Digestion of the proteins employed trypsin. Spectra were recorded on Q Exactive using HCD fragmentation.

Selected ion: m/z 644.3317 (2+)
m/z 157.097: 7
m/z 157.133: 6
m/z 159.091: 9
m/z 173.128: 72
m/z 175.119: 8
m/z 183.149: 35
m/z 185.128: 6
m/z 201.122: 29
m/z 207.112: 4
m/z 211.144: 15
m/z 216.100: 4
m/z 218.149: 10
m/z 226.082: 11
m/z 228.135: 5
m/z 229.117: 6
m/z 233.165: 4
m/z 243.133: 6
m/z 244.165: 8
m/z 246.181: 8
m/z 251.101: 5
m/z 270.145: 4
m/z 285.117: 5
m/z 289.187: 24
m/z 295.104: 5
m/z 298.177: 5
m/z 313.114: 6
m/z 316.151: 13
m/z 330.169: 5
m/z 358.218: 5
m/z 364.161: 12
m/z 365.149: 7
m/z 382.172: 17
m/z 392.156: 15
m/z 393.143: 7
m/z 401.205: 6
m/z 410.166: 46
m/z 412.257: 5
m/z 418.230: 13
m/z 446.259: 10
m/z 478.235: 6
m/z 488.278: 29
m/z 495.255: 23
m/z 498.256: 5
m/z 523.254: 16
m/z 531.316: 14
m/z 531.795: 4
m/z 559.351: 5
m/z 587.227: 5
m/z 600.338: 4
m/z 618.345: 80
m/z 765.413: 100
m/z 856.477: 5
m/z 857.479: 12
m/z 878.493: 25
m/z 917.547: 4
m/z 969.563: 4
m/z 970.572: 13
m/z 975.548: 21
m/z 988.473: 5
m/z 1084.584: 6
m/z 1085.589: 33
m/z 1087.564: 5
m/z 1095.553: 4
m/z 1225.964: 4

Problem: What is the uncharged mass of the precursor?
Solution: The m/z less the proton mass (1.00728), all multiplied by 2, is 1286.649 Da.

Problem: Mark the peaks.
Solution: [(218.15, "y2 +AK"), (289.19, "y3 +A"), (418.23, "y4 +E"), (531.32, "y5 +L"), (618.35, "y6 +S"), (765.41, "y7 +F"), (878.49, "y8 +L"), (975.55, "y9 +P"), (488.28, "y9 2+"), (531.80, "y10 2+ +S"), (226.08, "b2 +[-17.0265]-QN"), (313.11, "b3 +S"), (410.17, "b4 +P"), (523.25, "b5 +L"), (201.12, "y2-NH3"), (401.21, "y4-NH3"), (600.34, "y6-H2O"), (295.10, "b3-H2O"), (392.16, "b4-H2O"), (393.14, "b4-NH3"), (285.12, "a3"), (382.17, "a4"), (495.26, "a5"), (183.15, "int(PL-CO)"), (211.14, "int(PL)"), (243.13, "int(LE)"), (298.18, "int(SPL)")]

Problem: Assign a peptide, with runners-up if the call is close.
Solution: {"[-17.0265]-QNSPLFSLEAAK": "high, 99%"}